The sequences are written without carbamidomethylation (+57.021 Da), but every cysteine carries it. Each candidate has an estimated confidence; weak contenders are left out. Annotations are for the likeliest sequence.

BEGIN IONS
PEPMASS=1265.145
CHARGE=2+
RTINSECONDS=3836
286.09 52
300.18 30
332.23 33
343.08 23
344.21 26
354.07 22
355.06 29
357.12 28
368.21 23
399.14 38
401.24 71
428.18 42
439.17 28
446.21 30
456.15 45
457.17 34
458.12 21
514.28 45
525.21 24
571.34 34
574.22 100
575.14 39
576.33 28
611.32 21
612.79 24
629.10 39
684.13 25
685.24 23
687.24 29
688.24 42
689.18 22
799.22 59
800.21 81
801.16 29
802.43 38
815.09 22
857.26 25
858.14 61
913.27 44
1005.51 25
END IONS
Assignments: 286.09 = b3; 332.23 = y4; 343.08 = b4; 428.18 = y5-H2O or a5; 446.21 = y5; 456.15 = b5; 571.34 = b6; 574.22 = y7; 575.14 = y7 13C; 684.13 = b7; 687.24 = y8; 799.22 = b8; 800.21 = y9; 801.16 = y9 13C; 857.26 = y10
Candidates, best first:
#1 AVDGLDLDIPEQQMFGLLGANGAGK (probable)
Matched intensity: 45%
Cleavages seen: 12 of 24
Organism: Bacillus subtilis
Measured neutral mass: 2528.275 Da

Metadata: In terms of species, the sample is from Bacillus subtilis subsp. subtilis NCIB 3610 = ATCC 6051 = DSM 10. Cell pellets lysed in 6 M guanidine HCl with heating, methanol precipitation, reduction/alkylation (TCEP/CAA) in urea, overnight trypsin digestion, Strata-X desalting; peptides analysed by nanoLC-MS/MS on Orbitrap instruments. Sample conditions: strain: NCIB 3610; material: pellicle biofilm cells; time: 28 h. The proteins were cleaved with trypsin. MS2 fragmentation method: HCD. The fragment scans are low resolution (about ±0.5 m/z).